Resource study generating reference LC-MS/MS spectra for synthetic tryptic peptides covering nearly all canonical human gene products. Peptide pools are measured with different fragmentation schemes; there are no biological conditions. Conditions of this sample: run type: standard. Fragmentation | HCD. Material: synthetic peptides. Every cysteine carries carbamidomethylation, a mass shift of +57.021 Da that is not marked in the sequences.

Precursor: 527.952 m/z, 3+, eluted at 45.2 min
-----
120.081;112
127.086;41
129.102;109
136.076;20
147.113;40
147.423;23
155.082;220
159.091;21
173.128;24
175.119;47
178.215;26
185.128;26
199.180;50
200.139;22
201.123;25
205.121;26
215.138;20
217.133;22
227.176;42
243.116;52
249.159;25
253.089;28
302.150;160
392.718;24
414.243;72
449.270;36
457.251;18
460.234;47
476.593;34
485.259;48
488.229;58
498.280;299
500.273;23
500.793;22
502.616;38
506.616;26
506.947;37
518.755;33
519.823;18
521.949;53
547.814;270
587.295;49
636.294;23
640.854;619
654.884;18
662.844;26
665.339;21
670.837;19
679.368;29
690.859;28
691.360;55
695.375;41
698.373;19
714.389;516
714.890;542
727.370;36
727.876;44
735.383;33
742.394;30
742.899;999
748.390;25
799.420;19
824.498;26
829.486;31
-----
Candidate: PGFWVPRVWANPR
How sure: firm, 99%
Matched intensity: 74%
Bonds covered: 8 of 12
Measured neutral mass: 1580.834 Da
Order not shown by the fragments: P6-R7, V8-W9, A10-P12
Fragment matches: 742.899 y12++, 640.854 y10++, 714.890 y11++ isotope, 714.389 y11++, 498.280 y8++, 547.814 y9++, 155.082 b2, 302.150 b3, 120.081 imm F, 488.229 b4, 521.949 parent-H2O+++, 587.295 b5, 175.119 y1, 460.234 a4, 127.086 a2, 476.593 y11+++, 742.394 y6, 159.091 imm W, 457.251 y4